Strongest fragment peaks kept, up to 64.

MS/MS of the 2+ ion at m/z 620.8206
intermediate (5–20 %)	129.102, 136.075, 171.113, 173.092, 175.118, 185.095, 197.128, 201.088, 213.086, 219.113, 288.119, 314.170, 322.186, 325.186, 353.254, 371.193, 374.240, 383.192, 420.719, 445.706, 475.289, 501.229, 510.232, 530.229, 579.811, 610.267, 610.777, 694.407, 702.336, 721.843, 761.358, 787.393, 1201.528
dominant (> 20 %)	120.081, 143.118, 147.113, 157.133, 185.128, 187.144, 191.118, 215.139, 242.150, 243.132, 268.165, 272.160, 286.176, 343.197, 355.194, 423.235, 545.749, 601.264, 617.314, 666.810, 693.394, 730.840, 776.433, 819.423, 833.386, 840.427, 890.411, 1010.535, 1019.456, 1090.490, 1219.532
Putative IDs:
1. ETGLM[+15.9949]AFTNLK	very strong
Modified residues: oxidation on M5 | Error: +7.8 ppm | Share of listed intensity explained: 19% | Observed mass: 1239.627 Da | Stretches of unproven order: E1-T2, A6-F7, N9-L10
Peak annotations: 120.081 = imm(F); 129.102 = y1-H2O; 147.113 = y1; 213.086 = b2-H2O; 288.119 = b3; 374.240 = y3; 383.192 = b4-H2O; 420.719 = y7²⁺; 475.289 = y4; 530.229 = b5-H2O; 601.264 = b6-H2O; 693.394 = y6; 776.433 = y7-CH4SO; 840.427 = y7; 1010.535 = y9

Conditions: This one is from Rattus norvegicus. Conditions of this sample: strain: BXH6 recombinant inbred; material: liver; genotype: Tuft1 nonsense mutant. Proteolysis: trypsin. Fragmentation by HCD; spectra measured on Orbitrap Exploris 480.